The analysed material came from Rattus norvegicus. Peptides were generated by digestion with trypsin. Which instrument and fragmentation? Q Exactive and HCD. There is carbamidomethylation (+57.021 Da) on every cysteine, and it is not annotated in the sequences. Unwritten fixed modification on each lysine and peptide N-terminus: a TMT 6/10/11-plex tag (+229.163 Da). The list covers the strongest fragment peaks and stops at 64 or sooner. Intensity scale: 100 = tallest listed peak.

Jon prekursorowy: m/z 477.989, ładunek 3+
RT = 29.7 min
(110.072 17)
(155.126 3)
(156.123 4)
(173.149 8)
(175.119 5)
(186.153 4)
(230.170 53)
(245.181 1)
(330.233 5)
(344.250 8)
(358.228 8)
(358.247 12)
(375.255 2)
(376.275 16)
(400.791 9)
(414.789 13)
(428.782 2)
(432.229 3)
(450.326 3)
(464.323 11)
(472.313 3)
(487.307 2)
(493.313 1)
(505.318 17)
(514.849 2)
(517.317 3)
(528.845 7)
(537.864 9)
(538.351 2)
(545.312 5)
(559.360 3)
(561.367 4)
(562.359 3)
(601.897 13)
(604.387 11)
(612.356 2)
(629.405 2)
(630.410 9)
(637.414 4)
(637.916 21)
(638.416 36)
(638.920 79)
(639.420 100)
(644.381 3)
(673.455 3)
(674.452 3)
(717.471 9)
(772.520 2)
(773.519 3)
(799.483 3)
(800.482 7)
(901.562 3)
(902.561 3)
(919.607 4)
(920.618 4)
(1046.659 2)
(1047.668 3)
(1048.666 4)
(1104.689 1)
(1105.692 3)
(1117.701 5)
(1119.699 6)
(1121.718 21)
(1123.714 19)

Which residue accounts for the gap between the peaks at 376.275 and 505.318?
Measured gap 129.043 versus residue mass 129.043: a match to glutamate (E).

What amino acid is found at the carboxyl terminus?
It is lysine (K).

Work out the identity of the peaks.
376.28 is y1, 505.32 is y2, 604.39 is y3, 717.47 is y4, 358.25 is b3^2, 414.79 is b4^2, 464.32 is b5^2, 528.85 is b6^2, 487.31 is y2-18, 472.31 is precursor-17^3, 230.17 is intact tag

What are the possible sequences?
KAGLVEK
Confidence: 0.90

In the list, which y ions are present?
y1, y2, y3 and y4.

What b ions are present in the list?
b3, b4, b5 and b6.

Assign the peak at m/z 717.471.
The ion y4 gives the peak at m/z 717.471; it corresponds to the last 4 residues (LVEK), charge 1+.